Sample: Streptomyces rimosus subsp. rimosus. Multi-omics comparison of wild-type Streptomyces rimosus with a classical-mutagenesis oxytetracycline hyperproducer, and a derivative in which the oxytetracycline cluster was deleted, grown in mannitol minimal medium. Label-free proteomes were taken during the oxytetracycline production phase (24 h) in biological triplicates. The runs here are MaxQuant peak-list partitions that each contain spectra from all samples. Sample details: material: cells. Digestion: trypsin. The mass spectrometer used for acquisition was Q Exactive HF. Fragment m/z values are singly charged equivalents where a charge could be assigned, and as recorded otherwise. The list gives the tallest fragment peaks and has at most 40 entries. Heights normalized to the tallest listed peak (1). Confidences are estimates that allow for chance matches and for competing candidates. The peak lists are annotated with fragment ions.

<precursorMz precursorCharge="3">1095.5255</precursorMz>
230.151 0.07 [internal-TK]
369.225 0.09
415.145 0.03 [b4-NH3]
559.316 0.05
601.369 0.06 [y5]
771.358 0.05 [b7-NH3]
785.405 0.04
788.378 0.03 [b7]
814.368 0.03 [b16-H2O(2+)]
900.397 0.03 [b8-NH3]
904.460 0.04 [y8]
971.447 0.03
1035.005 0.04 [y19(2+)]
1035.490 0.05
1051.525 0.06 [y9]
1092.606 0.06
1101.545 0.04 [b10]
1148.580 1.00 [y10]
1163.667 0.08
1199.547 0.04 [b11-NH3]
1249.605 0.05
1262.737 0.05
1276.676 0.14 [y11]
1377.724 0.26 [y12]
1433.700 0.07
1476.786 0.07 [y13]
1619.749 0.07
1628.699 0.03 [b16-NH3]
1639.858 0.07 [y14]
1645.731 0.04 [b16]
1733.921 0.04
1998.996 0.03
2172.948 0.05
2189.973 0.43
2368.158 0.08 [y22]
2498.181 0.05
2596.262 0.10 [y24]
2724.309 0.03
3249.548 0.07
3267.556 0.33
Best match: QTSDEKVEALDAGADDYVTKPFGMDELLAR
Confidence in the match: 0.90
PTMs: none
Calculated monoisotopic mass: 3283.5555 Da
Mass error: -0.2 ppm
Matched intensity: 58%
Protein: KDP operon transcriptional regulatory protein KdpE (kdpE, A0ABY3YXN5)